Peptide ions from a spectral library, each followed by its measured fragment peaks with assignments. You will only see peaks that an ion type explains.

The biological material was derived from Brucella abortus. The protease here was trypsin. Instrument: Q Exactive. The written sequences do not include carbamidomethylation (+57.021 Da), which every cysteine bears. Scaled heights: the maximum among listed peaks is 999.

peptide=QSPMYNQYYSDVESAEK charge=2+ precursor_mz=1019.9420
129.102 92 y1-H2O+
147.114 134 y1+
201.105 305 int. PM-CO
216.099 95 b2+
229.101 426 int. PM
258.144 127 y2-H2O+
278.114 161 int. YN
296.125 447 b3-NH3+
392.164 197 int. PMY
426.186 107 b4-H2O+
427.165 369 b4-NH3+
434.223 561 y4+
506.210 156 int. PMYN
563.267 192 y5+
590.237 115 b5-NH3+
634.264 166 int. PMYNQ
662.334 465 y6+
864.399 715 y8+
912.389 605 y15++
1010.948 720 precursor-H2O++
1027.458 999 y9+
1190.516 983 y10+
1301.564 116 y11-NH3+
1318.576 189 y11+
1432.616 760 y12+
1595.691 440 y13+
1726.707 132 y14+
1823.759 343 y15+
Conf.: 99%

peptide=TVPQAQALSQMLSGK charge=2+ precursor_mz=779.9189
129.103 82 y1-H2O+
173.129 330 a2+
198.125 201 int. PQ-CO
200.105 76 int. QA
201.124 196 b2+
204.135 175 y2+
226.119 816 int. PQ
291.166 280 y3+
297.158 371 int. PQA
404.250 70 y4+
425.212 91 int. PQAQ
496.248 65 int. PQAQA
535.289 90 y5+
609.332 57 int. PQAQAL
671.348 168 y13-NH3++
679.859 999 y13++
750.383 433 y7+
863.465 269 y8+
934.504 475 y9+
1133.601 895 y11+
1261.668 67 y12+
1358.699 256 y13+
Conf.: 99%